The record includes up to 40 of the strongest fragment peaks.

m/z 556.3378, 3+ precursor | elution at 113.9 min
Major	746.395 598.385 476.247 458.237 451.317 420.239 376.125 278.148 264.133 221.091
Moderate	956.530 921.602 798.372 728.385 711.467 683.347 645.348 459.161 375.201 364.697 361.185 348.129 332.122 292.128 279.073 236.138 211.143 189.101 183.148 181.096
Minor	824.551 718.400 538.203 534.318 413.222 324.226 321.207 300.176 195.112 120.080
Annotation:
451.317 → y1
598.385 → y2
711.467 → y3
824.551 → y4
921.602 → y5
420.239 → b1
645.348 → b3
746.395 → b4
956.530 → b6
728.385 → b4-H2O
718.400 → a4
324.226 → internal-PLI
120.080 → F immonium
Proposed sequence: (+304.21)-DPQTPLIFK(+304.21)
Posterior probability: 0.99
PTMs: a TMTpro tag on the N-terminus and a TMTpro tag on K9
Formula: C66[13C]14H129N13[15N]4O20
Mass error: -2.1 ppm
Matched intensity: 30%
Backbone bonds with an ion: 7 of 8
Residues the ladder does not order: P2-Q3

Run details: The digestion used trypsin. Frag. method: HCD.